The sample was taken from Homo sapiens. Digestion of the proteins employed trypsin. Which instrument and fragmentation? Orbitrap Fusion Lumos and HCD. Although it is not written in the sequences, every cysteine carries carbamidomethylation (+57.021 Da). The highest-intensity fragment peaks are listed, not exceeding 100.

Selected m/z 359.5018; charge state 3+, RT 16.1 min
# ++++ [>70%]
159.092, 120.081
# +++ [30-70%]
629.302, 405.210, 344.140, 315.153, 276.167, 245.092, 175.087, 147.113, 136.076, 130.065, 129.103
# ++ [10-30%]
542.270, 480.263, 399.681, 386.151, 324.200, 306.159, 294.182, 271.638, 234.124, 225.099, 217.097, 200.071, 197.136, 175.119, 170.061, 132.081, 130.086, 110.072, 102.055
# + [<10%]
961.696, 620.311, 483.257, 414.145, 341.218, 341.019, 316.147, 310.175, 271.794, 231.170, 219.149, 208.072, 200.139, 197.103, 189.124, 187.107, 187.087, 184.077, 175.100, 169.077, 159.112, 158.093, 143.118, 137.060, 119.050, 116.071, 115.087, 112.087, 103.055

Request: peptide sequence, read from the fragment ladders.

Charge 3+ and m/z 359.5018 put the neutral mass of the precursor at 1075.484 Da.

The y series goes from the C-terminus, and its starting value is water plus a proton (19.018):
y1 175.119: +156.101 = R
y2 276.167: +101.048 = T
y3 405.210: +129.043 = E
y4 542.270: +137.060 = H
y5 629.302: +87.032 = S
From the last y ion to the whole peptide (MH+): 447.19 = a gap that this step does not resolve

Together the steps give [447.19 Da]SHETR, with each open stretch written as its mass.

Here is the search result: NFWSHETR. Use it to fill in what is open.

- NFW: calculated 447.191, observed 447.19
The peptide's calculated mass is 1075.484 Da.

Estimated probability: 99%
Assigned peaks:
ion	m/z
imm. F	120.081
imm. W	159.092
b2-17	245.092
y3	405.210
y5^2	315.153
y2	276.167
y5	629.302
a2	234.124
y1	175.119
imm. H	110.072
SH internal	225.099
y4^2	271.638
y4	542.270
y6-17^2	399.681
imm. E	102.055
SH-28 internal	197.103
imm. R-17	112.087
y1-17	158.093